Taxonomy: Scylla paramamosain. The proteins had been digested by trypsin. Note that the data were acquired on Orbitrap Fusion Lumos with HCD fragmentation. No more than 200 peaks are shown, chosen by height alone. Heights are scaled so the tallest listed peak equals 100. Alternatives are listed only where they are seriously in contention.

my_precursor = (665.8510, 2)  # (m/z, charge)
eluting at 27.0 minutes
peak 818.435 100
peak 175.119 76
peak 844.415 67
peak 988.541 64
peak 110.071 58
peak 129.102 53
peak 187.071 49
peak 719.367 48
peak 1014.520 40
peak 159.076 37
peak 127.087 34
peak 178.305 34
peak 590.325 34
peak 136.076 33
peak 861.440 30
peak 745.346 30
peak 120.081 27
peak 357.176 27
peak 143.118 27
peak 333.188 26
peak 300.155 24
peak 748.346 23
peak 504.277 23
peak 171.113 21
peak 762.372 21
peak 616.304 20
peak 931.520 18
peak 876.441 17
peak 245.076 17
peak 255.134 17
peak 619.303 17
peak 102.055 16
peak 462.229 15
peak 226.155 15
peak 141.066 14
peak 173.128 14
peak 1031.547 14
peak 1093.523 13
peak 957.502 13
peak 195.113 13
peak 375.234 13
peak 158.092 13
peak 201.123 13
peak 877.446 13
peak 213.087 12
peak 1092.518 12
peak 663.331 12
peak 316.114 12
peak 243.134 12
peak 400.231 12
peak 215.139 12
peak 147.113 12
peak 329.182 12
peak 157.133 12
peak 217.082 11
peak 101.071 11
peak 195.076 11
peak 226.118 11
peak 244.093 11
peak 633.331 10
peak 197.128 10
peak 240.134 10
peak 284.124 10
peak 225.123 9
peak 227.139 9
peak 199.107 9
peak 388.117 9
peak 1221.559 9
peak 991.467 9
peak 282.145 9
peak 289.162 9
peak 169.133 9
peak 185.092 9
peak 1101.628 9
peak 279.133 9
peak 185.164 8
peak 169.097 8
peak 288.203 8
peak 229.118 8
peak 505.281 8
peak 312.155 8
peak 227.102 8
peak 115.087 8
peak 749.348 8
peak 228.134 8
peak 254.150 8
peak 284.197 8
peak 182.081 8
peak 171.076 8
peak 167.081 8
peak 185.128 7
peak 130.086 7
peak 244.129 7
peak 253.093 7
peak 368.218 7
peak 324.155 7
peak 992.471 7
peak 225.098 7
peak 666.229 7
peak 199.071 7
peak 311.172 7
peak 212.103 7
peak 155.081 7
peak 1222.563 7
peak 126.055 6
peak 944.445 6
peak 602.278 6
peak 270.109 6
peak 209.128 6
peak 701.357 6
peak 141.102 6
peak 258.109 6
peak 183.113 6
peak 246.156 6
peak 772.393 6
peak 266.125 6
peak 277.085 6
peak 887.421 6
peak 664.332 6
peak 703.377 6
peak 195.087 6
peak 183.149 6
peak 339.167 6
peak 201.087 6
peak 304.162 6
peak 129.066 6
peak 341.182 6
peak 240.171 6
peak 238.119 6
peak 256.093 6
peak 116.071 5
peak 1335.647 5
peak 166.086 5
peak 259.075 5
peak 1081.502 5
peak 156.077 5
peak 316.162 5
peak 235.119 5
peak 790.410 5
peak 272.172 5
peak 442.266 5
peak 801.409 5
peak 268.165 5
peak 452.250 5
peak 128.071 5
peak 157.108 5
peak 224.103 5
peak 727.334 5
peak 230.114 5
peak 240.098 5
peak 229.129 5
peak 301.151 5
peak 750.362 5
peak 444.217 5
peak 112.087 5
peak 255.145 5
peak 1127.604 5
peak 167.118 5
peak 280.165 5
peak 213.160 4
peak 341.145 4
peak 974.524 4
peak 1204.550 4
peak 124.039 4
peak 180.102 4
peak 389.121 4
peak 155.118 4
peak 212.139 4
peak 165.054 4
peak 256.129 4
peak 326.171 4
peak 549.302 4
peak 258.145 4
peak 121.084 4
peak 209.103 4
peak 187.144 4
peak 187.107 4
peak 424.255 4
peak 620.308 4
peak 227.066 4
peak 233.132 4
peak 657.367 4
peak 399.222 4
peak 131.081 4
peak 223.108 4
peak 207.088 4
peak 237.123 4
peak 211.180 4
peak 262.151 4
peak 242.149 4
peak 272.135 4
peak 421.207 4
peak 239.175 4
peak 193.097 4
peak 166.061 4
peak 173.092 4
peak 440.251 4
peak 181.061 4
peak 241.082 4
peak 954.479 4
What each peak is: imm. E at 102.055, imm. R-NH3 at 112.087, y1-H2O at 157.108, y1-NH3 at 158.092, a2 at 159.076, y1 at 175.119, b2 at 187.071, y2-NH3 at 229.129, y2 at 246.156, b3-H2O at 282.145, internal LGI at 284.197, b3 at 300.155, y3-NH3 at 316.162, a4 at 329.182, y3 at 333.188, b4-H2O at 339.167, b4 at 357.176, internal GIVE at 399.222, y4-H2O at 444.217, b5-H2O at 452.250, y4 at 462.229, y5-NH3 at 616.304, y5 at 633.331, y6-NH3 at 745.346, y6 at 762.372, y7-NH3 at 844.415, y7 at 861.440, y8-NH3 at 957.502, y8 at 974.524, y9-NH3 at 1014.520, y9 at 1031.547, y10-NH3 at 1127.604
Peptide call: GELGIVEK(carb)ESAR, strong, 90%
PTMs: carbamylation on K8 | Molecular formula: C55H95N17O21 | Mass error: -1.0 ppm | Bond coverage: 10 of 11 | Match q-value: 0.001 | Order taken from the database: G1-E2